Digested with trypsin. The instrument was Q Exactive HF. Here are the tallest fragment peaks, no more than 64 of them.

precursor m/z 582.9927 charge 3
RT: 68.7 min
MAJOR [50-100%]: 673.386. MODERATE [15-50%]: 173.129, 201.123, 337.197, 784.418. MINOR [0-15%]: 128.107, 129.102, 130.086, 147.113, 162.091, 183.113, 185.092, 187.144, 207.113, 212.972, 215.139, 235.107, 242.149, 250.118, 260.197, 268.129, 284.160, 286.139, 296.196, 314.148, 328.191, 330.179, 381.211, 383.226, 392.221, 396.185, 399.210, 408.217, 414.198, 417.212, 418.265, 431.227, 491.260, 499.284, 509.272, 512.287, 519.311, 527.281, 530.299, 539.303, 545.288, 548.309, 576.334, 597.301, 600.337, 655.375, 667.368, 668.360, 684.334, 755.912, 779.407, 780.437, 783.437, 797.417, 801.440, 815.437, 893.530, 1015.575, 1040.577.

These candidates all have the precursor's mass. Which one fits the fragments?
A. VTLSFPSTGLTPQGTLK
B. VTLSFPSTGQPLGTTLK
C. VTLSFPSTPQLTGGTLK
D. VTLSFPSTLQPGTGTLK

The answer is D. A count of matched b and y ions gives 7 for A, 7 for B, 8 for C and 12 for D.

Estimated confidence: 0.99
Fragment annotation:
147.113,y1
260.197,y2
418.265,y4
519.311,y5
576.334,y6
673.386,y7
337.197,y7^2+
801.440,y8
1015.575,y10
600.337,y12^2+
201.123,b2
548.309,b5
129.102,y1-H2O
130.086,y1-NH3
655.375,y7-H2O
328.191,y7-H2O^2+
783.437,y8-H2O
784.418,y8-NH3
392.221,y8-H2O^2+
499.284,y10-H2O^2+
183.113,b2-H2O
296.196,b3-H2O
383.226,b4-H2O
530.299,b5-H2O
815.437,b8-H2O
173.129,a2
185.092,int PS
187.144,int TL-CO
207.113,int SF-CO
215.139,int TL
235.107,int SF
242.149,int LQ
268.129,int PST-H2O
286.139,int PST
414.198,int PGTGT
527.281,int PSTLQ